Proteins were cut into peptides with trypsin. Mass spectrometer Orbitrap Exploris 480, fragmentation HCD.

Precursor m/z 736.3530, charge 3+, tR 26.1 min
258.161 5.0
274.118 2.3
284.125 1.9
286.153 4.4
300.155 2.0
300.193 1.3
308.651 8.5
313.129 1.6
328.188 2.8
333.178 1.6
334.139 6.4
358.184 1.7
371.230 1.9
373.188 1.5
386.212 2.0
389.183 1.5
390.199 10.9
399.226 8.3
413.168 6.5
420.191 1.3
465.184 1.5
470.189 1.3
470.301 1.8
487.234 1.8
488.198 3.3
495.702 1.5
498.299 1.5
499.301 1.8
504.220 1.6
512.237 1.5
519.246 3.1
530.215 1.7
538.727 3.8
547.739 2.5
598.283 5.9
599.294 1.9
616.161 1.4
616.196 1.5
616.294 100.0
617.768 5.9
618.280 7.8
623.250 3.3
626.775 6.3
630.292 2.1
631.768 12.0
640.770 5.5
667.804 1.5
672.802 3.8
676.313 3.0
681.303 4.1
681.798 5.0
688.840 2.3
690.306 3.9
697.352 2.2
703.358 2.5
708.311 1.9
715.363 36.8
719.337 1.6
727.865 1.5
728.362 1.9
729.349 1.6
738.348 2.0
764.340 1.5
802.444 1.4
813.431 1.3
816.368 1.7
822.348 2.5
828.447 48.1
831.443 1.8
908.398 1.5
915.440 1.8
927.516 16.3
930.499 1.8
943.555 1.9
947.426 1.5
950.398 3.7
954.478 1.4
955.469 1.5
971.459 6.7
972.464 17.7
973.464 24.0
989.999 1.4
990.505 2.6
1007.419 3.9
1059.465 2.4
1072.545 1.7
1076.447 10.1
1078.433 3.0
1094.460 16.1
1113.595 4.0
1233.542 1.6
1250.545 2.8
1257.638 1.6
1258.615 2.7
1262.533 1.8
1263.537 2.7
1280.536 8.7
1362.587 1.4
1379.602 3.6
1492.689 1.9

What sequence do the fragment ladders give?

Neutral mass 2206.037 Da (precursor m/z 736.3530, 3+).

y series from the C-terminal end, starting value H2O + H+ (19.018):
y? 333.178: +314.160 = perhaps K + W (order unknown)
y? 390.199: +57.021 = G
y? 519.246: +129.047 = E
y? 616.294: +97.048 = P
y? 715.363: +99.069 = V
y? 828.447: +113.084 = L/I
y? 927.516: +99.069 = V
y? 1113.595: +186.079 = W
y? 1257.638: +144.043 = perhaps G + S (order unknown)
Delta (MH+ - last y): 949.41 = a stretch that the mass alone does not identify

b series | from N-terminus | start H+ (1.007):
b? 334.139: +333.132 = perhaps F + W, or M(+15.99) + W (order unknown)
b? 465.184: +131.045 = M
b? 708.311: +243.127 = perhaps D + K, or R + S (order unknown)
b? 822.348: +114.037 = N
b? 950.398: +128.050 = Q
b? 1007.419: +57.021 = G
b? 1094.460: +87.041 = S
b? 1280.536: +186.076 = W
b? 1379.602: +99.066 = V
b? 1492.689: +113.087 = L/I

Sequence with mass gaps: <gap 333.132>M<gap 243.127>NQGSWVLVPEG<gap 314.160>. Mass does not tell L from I, so L stands for either.

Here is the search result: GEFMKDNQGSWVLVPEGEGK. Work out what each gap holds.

- GEF: calculated 333.132, observed 333.132
- KD: calculated 243.122, observed 243.127
- EGK: calculated 314.159, observed 314.160
The whole peptide comes to 2206.036 Da, against 2206.037 measured.

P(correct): 0.99
Fragment annotation:
* 333.18 = y3 +EGK
* 390.20 = y4 +G
* 519.25 = y5 +E
* 616.29 = y6 +P
* 308.65 = y6 2+
* 715.36 = y7 +V
* 358.18 = y7 2+
* 828.45 = y8 +L
* 927.52 = y9 +V
* 1113.60 = y10 +W
* 1257.64 = y12 +GS
* 334.14 = b3 +GEF
* 465.18 = b4 +M
* 708.31 = b6 +KD
* 822.35 = b7 +N
* 950.40 = b8 +Q
* 1007.42 = b9 +G
* 504.22 = b9 2+
* 1094.46 = b10 +S
* 547.74 = b10 2+
* 1280.54 = b11 +W
* 640.77 = b11 2+
* 1379.60 = b12 +V
* 690.31 = b12 2+
* 1492.69 = b13 +L
* 598.28 = y6-H2O
* 697.35 = y7-H2O
* 495.70 = b9-NH3 2+
* 1076.45 = b10-H2O
* 538.73 = b10-H2O 2+
* 1262.53 = b11-H2O
* 631.77 = b11-H2O 2+
* 1362.59 = b12-NH3
* 681.30 = b12-H2O 2+
* 681.80 = b12-NH3 2+
* 738.35 = b13-NH3 2+
* 258.16 = int WV-CO
* 274.12 = int SW
* 284.13 = int PEG
* 286.15 = int WV
* 373.19 = int SWV
* 413.17 = int PEGE
* 470.19 = int PEGEG
* 1263.54 = b11-H2O isotope